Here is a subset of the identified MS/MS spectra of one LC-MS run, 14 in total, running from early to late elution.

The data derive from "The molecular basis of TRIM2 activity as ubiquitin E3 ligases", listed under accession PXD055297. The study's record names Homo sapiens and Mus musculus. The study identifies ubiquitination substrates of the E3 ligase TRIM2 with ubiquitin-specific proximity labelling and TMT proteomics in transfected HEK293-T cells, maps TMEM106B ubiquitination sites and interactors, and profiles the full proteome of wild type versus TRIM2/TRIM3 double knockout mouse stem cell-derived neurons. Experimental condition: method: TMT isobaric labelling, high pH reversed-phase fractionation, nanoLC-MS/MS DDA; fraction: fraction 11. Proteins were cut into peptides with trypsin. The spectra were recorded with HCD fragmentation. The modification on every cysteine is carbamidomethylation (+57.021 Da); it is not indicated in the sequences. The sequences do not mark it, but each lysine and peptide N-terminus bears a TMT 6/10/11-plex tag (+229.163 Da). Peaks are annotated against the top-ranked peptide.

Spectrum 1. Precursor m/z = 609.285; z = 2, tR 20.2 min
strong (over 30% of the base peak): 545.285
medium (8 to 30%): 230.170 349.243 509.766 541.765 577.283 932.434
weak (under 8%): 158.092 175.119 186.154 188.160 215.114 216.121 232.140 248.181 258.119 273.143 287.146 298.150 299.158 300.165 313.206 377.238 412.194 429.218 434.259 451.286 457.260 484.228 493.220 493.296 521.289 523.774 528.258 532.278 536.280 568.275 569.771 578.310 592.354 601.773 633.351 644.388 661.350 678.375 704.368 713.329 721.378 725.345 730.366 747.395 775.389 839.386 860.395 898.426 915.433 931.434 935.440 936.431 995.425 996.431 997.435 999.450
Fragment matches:
y1: 175.119
y2: 232.140
y4: 493.220
b1: 377.238
b2: 434.259
b3: 521.289
b4: 578.310
b5: 725.345
b6: 839.386
y1-NH3: 158.092
y2-NH3: 215.114
y4-CH4SO: 429.218
b5-CH4SO: 661.350
b6-CH4SO: 775.389
a1: 349.243
a3: 493.296
p-CH4SO++: 577.283
intact tag: 230.170
Candidate peptides: {"FGSGM(+15.99)NM(+15.99)GR": "probable, 90%"}
Residues whose order the peaks leave open: none

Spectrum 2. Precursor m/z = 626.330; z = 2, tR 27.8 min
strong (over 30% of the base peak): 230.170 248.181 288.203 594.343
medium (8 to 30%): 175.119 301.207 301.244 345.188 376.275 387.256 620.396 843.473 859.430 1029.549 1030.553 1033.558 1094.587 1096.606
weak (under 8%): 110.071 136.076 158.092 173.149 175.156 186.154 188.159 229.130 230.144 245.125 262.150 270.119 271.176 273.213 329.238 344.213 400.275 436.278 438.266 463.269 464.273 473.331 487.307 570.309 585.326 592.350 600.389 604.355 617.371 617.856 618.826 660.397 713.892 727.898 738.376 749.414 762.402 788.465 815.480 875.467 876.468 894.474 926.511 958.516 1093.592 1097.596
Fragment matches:
y1: 175.119
y2: 262.150
b1: 329.238
b2: 400.275
b3: 487.307
b4: 600.389
b6: 843.473
y1-NH3: 158.092
y2-NH3: 245.125
y3-CH4SO: 345.188
y8-CH4SO: 859.430
b7-CH4SO: 926.511
a1: 301.244
a6: 815.480
intact tag: 230.170
Candidate peptides: {"VASLQDM(+15.99)SR": "probable, 90%"}
Protein: Nesprin-1 (Syne1, Q6ZWR6) | Residues whose order the peaks leave open: Q5-D6

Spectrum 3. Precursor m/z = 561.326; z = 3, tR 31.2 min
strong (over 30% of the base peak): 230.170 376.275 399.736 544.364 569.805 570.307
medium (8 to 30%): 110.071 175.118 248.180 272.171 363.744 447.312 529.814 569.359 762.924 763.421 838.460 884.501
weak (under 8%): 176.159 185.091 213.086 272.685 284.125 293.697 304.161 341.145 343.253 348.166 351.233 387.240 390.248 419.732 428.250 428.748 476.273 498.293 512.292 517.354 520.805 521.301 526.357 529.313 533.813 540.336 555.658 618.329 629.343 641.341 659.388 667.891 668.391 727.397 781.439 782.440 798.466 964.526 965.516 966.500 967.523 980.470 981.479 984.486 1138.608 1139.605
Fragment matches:
y1: 376.275
y2: 447.312
y3: 544.364
y3++: 272.685
y4: 659.388
y7: 884.501
b1: 343.253
b3++: 293.697
b5: 798.466
b5++: 399.736
b6++: 428.250
b8++: 512.292
b9: 1138.608
b9++: 569.805
b10++: 618.329
y3-H2O: 526.357
b3-NH3: 569.359
b5-NH3: 781.439
b6-NH3: 838.460
b6-NH3++: 419.732
int PD-CO: 185.091
int PD: 213.086
int PAD: 284.125
int DGPA: 341.145
intact tag: 230.170
b6++ M+1: 428.748
b9 M+1: 1139.605
Candidate peptides: {"LSRPDGPADPAK": "secure, 99%"}
Protein: Retinoic acid-induced protein 1 (Rai1, Q61818) | Residues whose order the peaks leave open: S2-R3, P4-D5, P7-A8

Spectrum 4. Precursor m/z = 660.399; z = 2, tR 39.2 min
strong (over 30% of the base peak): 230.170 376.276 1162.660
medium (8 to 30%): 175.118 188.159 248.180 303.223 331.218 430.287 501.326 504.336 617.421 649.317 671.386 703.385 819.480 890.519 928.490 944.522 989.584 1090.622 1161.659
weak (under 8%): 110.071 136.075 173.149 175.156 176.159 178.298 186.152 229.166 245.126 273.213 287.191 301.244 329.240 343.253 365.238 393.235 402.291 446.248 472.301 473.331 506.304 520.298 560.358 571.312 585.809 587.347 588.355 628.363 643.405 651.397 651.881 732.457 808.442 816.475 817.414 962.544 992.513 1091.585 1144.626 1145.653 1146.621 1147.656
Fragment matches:
y1: 376.276
y2: 504.336
y3: 617.421
y4: 732.457
y5: 819.480
y6: 890.519
y7: 989.584
b1: 331.218
b2: 430.287
b3: 501.326
b4: 588.355
b5: 703.385
b6: 816.475
b7: 944.522
a1: 303.223
a2: 402.291
a3: 473.331
p-H2O++: 651.397
p-NH3++: 651.881
intact tag: 230.170
Candidate peptides: {"TVASDLQK": "secure, 99%"}
Residues whose order the peaks leave open: none

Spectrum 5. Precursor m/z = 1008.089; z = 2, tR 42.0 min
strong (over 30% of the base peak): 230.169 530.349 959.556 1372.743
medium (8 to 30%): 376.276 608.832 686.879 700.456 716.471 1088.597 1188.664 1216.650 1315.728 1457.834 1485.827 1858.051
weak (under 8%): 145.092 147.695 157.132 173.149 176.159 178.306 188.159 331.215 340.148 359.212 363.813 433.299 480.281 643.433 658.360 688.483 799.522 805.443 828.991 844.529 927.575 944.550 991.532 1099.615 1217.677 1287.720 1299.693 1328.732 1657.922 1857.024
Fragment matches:
y1: 376.276
y2: 433.299
y3: 530.349
y4: 643.433
y5: 700.456
y6: 799.522
y7: 927.575
y11++: 828.991
b1: 359.212
b2: 716.471
b3: 844.529
b4: 959.556
b5: 1088.597
b6: 1216.650
b6++: 608.832
b7: 1315.728
b7++: 658.360
b8: 1372.743
b8++: 686.879
b9: 1485.827
a1: 331.215
a2: 688.483
a6: 1188.664
a9: 1457.834
intact tag: 230.169
Candidate peptides: {"EKQDEQVGLPGK": "secure, 99%"}
Residues whose order the peaks leave open: none

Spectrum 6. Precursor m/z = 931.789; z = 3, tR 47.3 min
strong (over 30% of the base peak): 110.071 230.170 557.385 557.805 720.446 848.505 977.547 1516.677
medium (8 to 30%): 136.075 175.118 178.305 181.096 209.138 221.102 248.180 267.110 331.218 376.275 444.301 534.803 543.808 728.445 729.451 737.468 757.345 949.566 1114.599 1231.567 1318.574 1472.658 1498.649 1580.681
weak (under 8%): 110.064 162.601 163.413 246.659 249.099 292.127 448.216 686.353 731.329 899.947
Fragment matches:
y1: 175.118
y4: 448.216
y16: 1580.681
b1: 331.218
b2: 444.301
b3: 557.385
b4: 720.446
b5: 848.505
b6: 977.547
b7: 1114.599
b7++: 557.805
y7-CH4SO: 757.345
y14-CH4SO: 1318.574
y16-CH4SO: 1516.677
int EH-H2O: 249.099
int EH: 267.110
int YQ: 292.127
imm(H): 110.071
imm(Y): 136.075
intact tag: 230.170
Candidate peptides: {"TLLYQEHVPTSSASAGTPM(+15.99)EASDR": "probable, 90%"}
Protein: Serine/threonine-protein kinase WNK2 (Wnk2, Q3UH66) | Residues whose order the peaks leave open: P9-E20, A21-D23

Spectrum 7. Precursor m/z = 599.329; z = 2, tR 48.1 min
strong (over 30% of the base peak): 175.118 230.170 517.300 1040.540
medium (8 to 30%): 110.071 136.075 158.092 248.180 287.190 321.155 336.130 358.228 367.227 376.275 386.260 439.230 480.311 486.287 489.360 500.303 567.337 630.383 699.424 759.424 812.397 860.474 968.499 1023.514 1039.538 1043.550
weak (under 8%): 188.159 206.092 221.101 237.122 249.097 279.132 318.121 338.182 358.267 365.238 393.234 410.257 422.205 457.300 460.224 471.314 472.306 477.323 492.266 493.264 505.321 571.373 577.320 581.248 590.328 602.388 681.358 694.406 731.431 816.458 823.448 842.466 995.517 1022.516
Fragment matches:
y1: 175.118
y2: 338.182
y3: 439.230
y5: 681.358
y6: 812.397
b1: 287.190
b2: 386.260
b3: 517.300
b4: 630.383
b5: 759.424
b6: 860.474
y1-NH3: 158.092
y2-NH3: 321.155
y3-NH3: 422.205
b6-H2O: 842.466
a2: 358.267
a4: 602.388
a5: 731.431
p-H2O++: 590.328
imm(Y): 136.075
intact tag: 230.170
Candidate peptides: {"GVMLETYR": "secure, 99%"}
Residues whose order the peaks leave open: none

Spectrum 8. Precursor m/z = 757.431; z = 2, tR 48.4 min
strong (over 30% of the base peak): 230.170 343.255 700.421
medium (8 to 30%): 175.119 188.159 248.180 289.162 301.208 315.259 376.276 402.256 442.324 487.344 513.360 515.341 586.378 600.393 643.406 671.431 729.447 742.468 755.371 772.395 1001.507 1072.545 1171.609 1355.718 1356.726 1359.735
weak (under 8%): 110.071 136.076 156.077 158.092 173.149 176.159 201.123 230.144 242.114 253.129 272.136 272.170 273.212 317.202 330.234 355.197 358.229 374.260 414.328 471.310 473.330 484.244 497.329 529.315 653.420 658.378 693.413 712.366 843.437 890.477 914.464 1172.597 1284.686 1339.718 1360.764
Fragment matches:
y1: 175.119
y3: 289.162
y8: 772.395
y9: 843.437
y10: 914.464
y11: 1001.507
y12: 1072.545
y13: 1171.609
b1: 343.255
b2: 442.324
b3: 513.360
b4: 600.393
b5: 671.431
b6: 742.468
y1-NH3: 158.092
y3-NH3: 272.136
y8-NH3: 755.371
b5-H2O: 653.420
a1: 315.259
a2: 414.328
int PGS: 242.114
int PGSL: 355.197
int PGSLE: 484.244
intact tag: 230.170
Candidate peptides: {"LVASAAPGSLEGGR": "secure, 99%"}
Protein: Synapse differentiation-inducing gene protein 1 (Syndig1, A2ANU3) | Residues whose order the peaks leave open: P7-E11

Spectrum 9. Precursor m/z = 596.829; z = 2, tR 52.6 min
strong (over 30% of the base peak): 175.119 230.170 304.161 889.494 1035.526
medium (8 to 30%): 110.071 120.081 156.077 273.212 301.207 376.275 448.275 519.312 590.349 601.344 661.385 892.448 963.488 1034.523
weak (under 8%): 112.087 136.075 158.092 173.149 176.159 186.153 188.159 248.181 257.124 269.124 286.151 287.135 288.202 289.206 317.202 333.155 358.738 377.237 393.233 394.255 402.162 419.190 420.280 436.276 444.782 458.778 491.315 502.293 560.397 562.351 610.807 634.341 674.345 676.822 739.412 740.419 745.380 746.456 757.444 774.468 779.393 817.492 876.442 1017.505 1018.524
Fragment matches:
y1: 175.119
y2: 304.161
y3: 419.190
y6: 674.345
y7: 745.380
y8: 892.448
b1: 301.207
b2: 448.275
b3: 519.312
b4: 590.349
b5: 661.385
b6: 774.468
b7: 889.494
y1-NH3: 158.092
y2-H2O: 286.151
y2-NH3: 287.135
y3-NH3: 402.162
a1: 273.212
a2: 420.280
a3: 491.315
a4: 562.351
imm(R-NH3): 112.087
imm(F): 120.081
intact tag: 230.170
Candidate peptides: {"AFAAALDER": "secure, 99%"}
Residues whose order the peaks leave open: none
Likely also present: FAADAIK (2+), giving y1 376.275, y3 560.397, b4 634.341, y5 746.456, y6 817.492

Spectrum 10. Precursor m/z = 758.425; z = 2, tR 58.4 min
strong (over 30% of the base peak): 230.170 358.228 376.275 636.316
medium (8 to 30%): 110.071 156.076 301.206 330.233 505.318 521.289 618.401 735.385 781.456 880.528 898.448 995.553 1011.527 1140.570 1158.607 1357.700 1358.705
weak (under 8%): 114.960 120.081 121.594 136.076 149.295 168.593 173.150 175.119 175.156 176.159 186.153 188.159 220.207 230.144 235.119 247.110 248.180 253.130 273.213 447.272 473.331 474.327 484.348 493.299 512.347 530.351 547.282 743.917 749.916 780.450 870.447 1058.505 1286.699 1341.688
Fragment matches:
y1: 376.275
y2: 505.318
y3: 618.401
y4: 781.456
y5: 880.528
y6: 995.553
y7: 1158.607
b1: 358.228
b2: 521.289
b3: 636.316
b4: 735.385
b5: 898.448
b6: 1011.527
b7: 1140.570
a1: 330.233
a2: 493.299
a5: 870.447
p-NH3++: 749.916
imm(Y): 136.076
intact tag: 230.170
Candidate peptides: {"QYDVYLEK": "secure, 99%"}
Protein: Clusterin-associated protein 1 (Cluap1, Q8R3P7) | Residues whose order the peaks leave open: none

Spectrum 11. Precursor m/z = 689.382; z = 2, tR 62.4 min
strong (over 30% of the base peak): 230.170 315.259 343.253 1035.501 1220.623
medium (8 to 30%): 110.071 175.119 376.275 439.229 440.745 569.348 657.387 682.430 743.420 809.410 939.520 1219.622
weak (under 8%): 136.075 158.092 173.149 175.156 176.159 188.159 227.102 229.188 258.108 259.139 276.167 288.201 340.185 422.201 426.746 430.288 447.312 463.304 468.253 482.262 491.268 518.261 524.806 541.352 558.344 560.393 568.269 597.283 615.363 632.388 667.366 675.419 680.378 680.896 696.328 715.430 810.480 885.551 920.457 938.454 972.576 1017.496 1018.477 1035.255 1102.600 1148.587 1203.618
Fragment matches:
y1: 175.119
y2: 276.167
y3: 439.229
y4: 568.269
y5: 696.328
y6: 809.410
y7: 938.454
y8: 1035.501
y8++: 518.261
b1: 343.253
b3: 569.348
b4: 682.430
b5: 810.480
b6: 939.520
b7: 1102.600
y1-NH3: 158.092
y2-NH3: 259.139
y3-NH3: 422.201
y7-H2O: 920.457
y8-H2O: 1017.496
y8-NH3: 1018.477
a1: 315.259
a3: 541.352
p-H2O++: 680.378
int PE: 227.102
int QE: 258.108
int PEL: 340.185
int PELQE: 597.283
imm(Y): 136.075
intact tag: 230.170
Candidate peptides: {"LPELQEYTR": "secure, 99%"}
Protein: Surfeit locus protein 2 (Surf2, P09926) | Residues whose order the peaks leave open: none

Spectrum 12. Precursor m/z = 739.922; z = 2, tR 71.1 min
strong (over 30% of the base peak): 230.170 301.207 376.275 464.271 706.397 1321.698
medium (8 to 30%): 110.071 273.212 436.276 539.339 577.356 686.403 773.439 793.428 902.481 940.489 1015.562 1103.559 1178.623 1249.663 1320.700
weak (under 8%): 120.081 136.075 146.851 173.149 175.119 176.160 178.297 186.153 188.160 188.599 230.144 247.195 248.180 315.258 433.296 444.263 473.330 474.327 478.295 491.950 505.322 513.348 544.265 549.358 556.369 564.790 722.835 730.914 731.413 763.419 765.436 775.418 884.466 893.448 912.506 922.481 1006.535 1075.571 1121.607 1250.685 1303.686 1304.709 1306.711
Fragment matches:
y1: 376.275
y2: 539.339
y3: 686.403
y4: 773.439
y5: 902.481
y6: 1015.562
y7: 1178.623
b1: 301.207
b2: 464.271
b3: 577.356
b4: 706.397
b5: 793.428
b6: 940.489
b7: 1103.559
y5-H2O: 884.466
b5-H2O: 775.418
b6-H2O: 922.481
a1: 273.212
a2: 436.276
a3: 549.358
a5: 765.436
a6: 912.506
a7: 1075.571
p-H2O++: 730.914
imm(F): 120.081
imm(Y): 136.075
intact tag: 230.170
p-H2O++ M+1: 731.413
Candidate peptides: {"AYLESFYK": "secure, 99%"}
Residues whose order the peaks leave open: none

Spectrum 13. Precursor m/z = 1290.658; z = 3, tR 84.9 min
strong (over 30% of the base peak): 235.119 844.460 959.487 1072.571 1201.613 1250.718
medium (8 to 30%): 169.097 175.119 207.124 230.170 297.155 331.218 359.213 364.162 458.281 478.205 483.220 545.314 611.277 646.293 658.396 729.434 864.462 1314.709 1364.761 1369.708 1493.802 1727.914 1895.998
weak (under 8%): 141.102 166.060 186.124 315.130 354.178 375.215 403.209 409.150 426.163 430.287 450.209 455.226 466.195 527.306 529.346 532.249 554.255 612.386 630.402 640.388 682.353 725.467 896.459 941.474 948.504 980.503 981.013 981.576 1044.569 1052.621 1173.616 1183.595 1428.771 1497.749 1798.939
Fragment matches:
y1: 175.119
y4: 529.346
y11: 1314.709
y12: 1428.771
y15++: 896.459
y17++: 980.503
b1: 359.213
b2: 458.281
b3: 545.314
b4: 658.396
b5: 729.434
b6: 844.460
b7: 959.487
b8: 1072.571
b9: 1201.613
b11: 1369.708
b12: 1497.749
y5-CH4SO: 612.386
y6-CH4SO: 725.467
y8-CH4SO: 981.576
y9-CH4SO: 1052.621
y11-CH4SO: 1250.718
y12-CH4SO: 1364.761
y13-CH4SO: 1493.802
y15-CH4SO: 1727.914
y15-CH4SO++: 864.462
y17-CH4SO: 1895.998
y17-CH4SO++: 948.504
b3-H2O: 527.306
b4-H2O: 640.388
b7-H2O: 941.474
b9-H2O: 1183.595
a1: 331.218
a2: 430.287
a4: 630.402
a8: 1044.569
a9: 1173.616
int PA-CO: 141.102
int PA: 169.097
int PH-CO: 207.124
int PH: 235.119
int PAQ: 297.155
int QGE: 315.130
int PAQG: 354.178
int PHE: 364.162
int PAPH: 403.209
int PHEN: 478.205
int PAQGE: 483.220
int PAPHE: 532.249
int PAQGEA: 554.255
int PAPHEN: 646.293
intact tag: 230.170
y17++ M+1: 981.013
Candidate peptides: {"EVSLADDIEPAQGEAGVPAPHENPTAQQIM(+15.99)QLLR": "secure, 99%"}
Protein: Golgin subfamily A member 2 (Golga2, Q921M4) | Residues whose order the peaks leave open: P10-A11, G13-V17, P18-A19, P20-E22, P24-M30, Q31-L33

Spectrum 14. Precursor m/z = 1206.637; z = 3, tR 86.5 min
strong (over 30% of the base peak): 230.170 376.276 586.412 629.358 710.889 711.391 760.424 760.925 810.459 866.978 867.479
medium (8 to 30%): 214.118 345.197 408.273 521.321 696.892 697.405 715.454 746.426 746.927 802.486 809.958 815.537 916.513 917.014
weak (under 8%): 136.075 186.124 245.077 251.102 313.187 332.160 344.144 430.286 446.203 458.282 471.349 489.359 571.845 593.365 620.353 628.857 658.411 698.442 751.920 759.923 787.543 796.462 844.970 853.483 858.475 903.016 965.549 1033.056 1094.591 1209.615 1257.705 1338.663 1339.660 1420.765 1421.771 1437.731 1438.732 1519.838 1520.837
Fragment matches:
y1: 376.276
y2: 489.359
y3: 586.412
y4: 715.454
y5: 802.486
y6: 965.549
y7: 1094.591
y8: 1209.615
y9: 1338.663
y10: 1437.731
b1: 345.197
b2: 458.282
b3: 815.537
b3++: 408.273
b5++: 521.321
b6++: 571.845
b7: 1257.705
b7++: 629.358
b8: 1420.765
b8++: 710.889
b9: 1519.838
b9++: 760.424
b10++: 809.958
b11++: 866.978
b12++: 916.513
y2-H2O: 471.349
b7-H2O++: 620.353
b14-NH3++: 1033.056
a2: 430.286
a3: 787.543
int VN-CO: 186.124
int VN: 214.118
int ED: 245.077
int YS: 251.102
int VVN: 313.187
int VED: 344.144
imm(Y): 136.075
intact tag: 230.170
b8++ M+1: 711.391
b9++ M+1: 760.925
b10++ M+1: 810.459
b11++ M+1: 867.479
b12++ M+1: 917.014
y9 M+1: 1339.660
b8 M+1: 1421.771
y10 M+1: 1438.732
b9 M+1: 1520.837
Candidate peptides: {"DLKPETDYVVNVYSVVEDEYSEPLK": "secure, 99%"}
Protein: Collagen alpha-1(XII) chain (Col12a1, Q60847) | Residues whose order the peaks leave open: P4-E5, Y13-V15